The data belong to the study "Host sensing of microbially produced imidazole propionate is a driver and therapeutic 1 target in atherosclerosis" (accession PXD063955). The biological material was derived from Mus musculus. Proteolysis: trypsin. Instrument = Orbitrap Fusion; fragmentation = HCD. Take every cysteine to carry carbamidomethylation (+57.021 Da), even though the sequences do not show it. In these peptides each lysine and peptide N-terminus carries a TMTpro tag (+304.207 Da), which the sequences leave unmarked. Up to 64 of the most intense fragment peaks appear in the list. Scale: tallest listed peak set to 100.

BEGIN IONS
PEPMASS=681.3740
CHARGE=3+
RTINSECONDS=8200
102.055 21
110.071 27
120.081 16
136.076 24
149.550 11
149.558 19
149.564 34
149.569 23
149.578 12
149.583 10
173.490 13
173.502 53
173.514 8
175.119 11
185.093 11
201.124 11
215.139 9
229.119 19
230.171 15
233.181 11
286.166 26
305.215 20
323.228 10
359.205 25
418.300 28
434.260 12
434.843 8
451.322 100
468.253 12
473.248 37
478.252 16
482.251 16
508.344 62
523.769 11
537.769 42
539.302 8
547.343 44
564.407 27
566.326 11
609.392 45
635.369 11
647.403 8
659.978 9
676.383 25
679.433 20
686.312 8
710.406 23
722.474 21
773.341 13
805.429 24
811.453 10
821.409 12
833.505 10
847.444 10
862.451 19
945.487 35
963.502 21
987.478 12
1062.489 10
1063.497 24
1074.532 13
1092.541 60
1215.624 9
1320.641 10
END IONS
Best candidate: IQ(deam)EEGTEVELTGK
Posterior probability: 0.99
Modifications: deamidation on Q2 | Error: -3.6 ppm | Share of listed intensity explained: 41% | Cleavages seen: 11 of 12 | Protein: Alpha-2-macroglobulin (A2M, Q7SIH1) | Measured neutral mass: 2041.100 Da | Order not fixed by the main ion series: V8-E9
Annotated peaks: 102.06 = imm E; 305.22 = intact tag; 418.30 = b(1); 451.32 = y(1); 508.34 = y(2); 547.34 = b(2); 609.39 = y(3); 676.38 = b(3); 722.47 = y(4); 805.43 = b(4); 833.51 = y(5)-H2O; 862.45 = b(5); 945.49 = b(6)-H2O; 963.50 = b(6); 1074.53 = b(7)-H2O; 1092.54 = b(7)